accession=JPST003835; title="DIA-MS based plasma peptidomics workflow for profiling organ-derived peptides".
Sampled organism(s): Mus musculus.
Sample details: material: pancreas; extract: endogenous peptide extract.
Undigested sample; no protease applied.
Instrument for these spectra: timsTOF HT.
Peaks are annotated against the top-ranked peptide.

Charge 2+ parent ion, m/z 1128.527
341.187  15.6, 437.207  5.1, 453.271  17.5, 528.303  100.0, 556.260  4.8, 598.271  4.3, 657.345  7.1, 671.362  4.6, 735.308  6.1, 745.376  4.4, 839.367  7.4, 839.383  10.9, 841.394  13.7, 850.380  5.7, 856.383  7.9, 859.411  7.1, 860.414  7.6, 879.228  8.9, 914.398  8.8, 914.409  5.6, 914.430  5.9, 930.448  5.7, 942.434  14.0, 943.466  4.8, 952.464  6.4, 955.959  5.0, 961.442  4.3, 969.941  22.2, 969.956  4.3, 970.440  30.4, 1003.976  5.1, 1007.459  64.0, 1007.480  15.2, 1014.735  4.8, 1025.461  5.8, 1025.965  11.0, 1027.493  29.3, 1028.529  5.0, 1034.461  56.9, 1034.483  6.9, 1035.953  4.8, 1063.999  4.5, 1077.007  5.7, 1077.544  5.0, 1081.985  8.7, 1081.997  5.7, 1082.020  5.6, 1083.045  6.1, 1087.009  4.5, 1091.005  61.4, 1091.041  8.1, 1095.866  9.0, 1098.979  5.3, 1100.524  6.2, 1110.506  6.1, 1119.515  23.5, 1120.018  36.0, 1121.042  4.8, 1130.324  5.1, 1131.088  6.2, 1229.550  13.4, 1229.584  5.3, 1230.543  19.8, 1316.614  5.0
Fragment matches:
y5 528.303
y19^2 1007.459
b20^2 1091.005
b19^2 1034.461
prec-NH3^2 1120.018
b18^2 13C 970.440
y10 1027.493
prec-H2O^2 1119.515
b18^2 969.941
b11 13C 1230.543
int PLEL 453.271
b8 942.434
b7 841.394
b11 1229.550
b19-H2O^2 13C 1025.965
y8 13C 860.414
y6 657.345
y8 859.411
b19-H2O^2 1025.461
b20-H2O^2 1081.997
y9 930.448
b4-H2O 437.207
b18-NH3^2 961.442
First choice: LEPDKEETGTEPADSEPLELG
Estimated confidence: 99%
Modified residues: none; Monoisotopic mass: 2255.0329 Da; Protein: Hypoxia up-regulated protein 1 (Hyou1, Q9JKR6); Protein positions: 955-975; Protein's organism: Mus musculus; Order not fixed by the main ion series: L1-E2, P3-E7, G9-E11, D14-S15, P17-L18